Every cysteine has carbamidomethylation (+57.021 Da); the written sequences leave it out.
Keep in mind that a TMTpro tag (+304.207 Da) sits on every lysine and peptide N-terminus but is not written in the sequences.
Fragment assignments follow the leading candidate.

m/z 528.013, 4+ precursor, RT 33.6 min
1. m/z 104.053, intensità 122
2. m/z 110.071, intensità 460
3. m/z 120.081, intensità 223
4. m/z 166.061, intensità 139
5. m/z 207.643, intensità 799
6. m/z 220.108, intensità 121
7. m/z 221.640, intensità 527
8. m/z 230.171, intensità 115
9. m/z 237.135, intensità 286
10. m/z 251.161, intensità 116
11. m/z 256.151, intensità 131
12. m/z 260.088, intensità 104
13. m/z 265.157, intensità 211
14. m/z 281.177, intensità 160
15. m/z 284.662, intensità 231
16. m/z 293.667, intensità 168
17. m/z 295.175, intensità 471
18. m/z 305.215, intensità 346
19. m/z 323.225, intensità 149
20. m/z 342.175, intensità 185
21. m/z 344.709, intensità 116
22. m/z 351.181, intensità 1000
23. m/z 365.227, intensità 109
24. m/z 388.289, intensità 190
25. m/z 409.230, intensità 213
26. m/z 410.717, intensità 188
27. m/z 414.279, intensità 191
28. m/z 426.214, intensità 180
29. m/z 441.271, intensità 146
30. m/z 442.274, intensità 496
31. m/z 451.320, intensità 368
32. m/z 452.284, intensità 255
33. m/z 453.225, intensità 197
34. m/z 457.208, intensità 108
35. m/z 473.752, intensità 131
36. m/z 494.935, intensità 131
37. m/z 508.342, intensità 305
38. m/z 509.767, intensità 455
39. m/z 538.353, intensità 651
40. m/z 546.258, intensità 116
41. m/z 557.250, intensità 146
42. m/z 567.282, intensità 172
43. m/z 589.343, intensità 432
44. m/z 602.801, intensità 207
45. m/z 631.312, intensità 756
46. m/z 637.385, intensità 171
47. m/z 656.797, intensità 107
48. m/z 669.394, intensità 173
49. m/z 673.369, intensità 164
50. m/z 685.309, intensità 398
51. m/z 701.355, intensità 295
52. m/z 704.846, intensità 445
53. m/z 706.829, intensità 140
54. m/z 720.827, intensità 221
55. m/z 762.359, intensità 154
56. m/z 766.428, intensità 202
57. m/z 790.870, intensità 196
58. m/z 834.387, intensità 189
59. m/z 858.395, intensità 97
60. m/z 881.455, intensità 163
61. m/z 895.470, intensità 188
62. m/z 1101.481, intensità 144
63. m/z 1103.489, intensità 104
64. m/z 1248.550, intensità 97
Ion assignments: b4^2+ (351.181) | y10^2+ (631.312) | y2 (538.353) | b1^2+ (221.640) | b1 (442.274) | Imm-H (110.071) | y11^2+ (704.846) | b11^2+ (685.309) | y1 (451.320) | cleaved tag (305.215) | b4 (701.355) | b3-18^2+ (284.662) | Imm-F (120.081) | b12^2+ (720.827) | b2^2+ (265.157) | y9^2+ (602.801) | b6^2+ (453.225) | y13^2+ (790.870) | a1 (414.279) | y14^2+ (834.387) | b4-18^2+ (342.175) | y3 (669.394) | y8^2+ (567.282) | b3^2+ (293.667) | y12^2+ (762.359) | b8^2+ (557.250) | b2-18^2+ (256.151) | Imm-M (104.053) | b10^2+ (656.797) | SGD internal (260.088)
Candidates:
1) HSGDFGADAQGAMSK, carrying a sodium ion in place of a proton (+21.982 Da) at an undetermined site (90%)
From protein: Myoglobin (Mb, P04247); Taxon: Mus musculus

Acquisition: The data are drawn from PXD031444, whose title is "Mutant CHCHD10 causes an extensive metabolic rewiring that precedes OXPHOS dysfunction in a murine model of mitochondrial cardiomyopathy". Species of origin: Mus musculus. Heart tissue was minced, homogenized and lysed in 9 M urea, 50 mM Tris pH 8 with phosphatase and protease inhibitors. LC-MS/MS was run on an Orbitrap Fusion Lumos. Recorded for this sample: material: heart. For digestion, trypsin was used. For these measurements the instrument was Orbitrap Fusion Lumos and fragmentation was done by HCD.